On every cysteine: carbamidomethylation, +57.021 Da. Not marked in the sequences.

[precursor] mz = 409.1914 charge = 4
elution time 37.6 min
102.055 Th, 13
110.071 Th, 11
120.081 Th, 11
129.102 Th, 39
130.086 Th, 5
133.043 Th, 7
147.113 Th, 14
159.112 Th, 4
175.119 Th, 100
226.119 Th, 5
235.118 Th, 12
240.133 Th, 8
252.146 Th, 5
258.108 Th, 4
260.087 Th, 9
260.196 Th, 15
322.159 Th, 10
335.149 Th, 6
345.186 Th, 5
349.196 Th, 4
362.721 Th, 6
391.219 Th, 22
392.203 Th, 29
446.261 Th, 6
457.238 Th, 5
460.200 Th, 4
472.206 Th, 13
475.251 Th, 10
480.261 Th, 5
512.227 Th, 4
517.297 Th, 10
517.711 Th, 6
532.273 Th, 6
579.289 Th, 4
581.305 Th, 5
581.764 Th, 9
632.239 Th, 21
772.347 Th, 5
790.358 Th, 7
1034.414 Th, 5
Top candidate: VSGDIKDSSICHCR - low or VSGDLKDSSICHCR - low
Labelled peaks (top candidate):
110.071 → immonium H
133.043 → immonium C(cam)
159.112 → a2
175.119 → y1
226.119 → b3-H2O
260.087 → internal SGD
335.149 → y2
460.200 → y7²⁺
472.206 → y3
512.227 → y13³⁺
517.711 → y8²⁺
581.764 → b11²⁺
632.239 → y4
1034.414 → y8

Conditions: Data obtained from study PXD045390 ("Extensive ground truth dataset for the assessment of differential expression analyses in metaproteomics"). Enzyme: trypsin. Spectra were recorded on Orbitrap Exploris 480 using HCD fragmentation.